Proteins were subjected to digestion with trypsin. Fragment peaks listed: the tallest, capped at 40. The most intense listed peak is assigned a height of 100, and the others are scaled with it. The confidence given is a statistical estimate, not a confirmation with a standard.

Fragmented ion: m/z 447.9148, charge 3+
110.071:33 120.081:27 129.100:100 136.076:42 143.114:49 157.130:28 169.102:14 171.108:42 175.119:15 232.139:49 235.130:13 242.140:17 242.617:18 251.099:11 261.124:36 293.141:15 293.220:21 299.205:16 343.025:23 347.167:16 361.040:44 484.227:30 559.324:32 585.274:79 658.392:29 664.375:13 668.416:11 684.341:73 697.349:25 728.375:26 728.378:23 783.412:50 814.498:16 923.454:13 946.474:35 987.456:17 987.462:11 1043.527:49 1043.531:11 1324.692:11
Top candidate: KGIPYVVTHDGR (very strong, 99%)
Modifications: none
Chemical formula: C60H96N18O17
Calculated mass: 1340.7201 Da
Cleavages seen: 9 of 11
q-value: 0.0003
Neutral mass: 1340.723 Da
Order not shown by the fragments: K1-I3
Labelled peaks:
ion	m/z
y5	585.27
y6	684.34
y7	783.41
y9	1043.53
y2	232.14
Imm-Y	136.08
PY internal	261.12
y8	946.47
Imm-H	110.07
b5	559.32
y4	484.23
b6	658.39
y4(2+)	242.62
b3	299.21
y3	347.17
y1	175.12
y5(2+)	293.14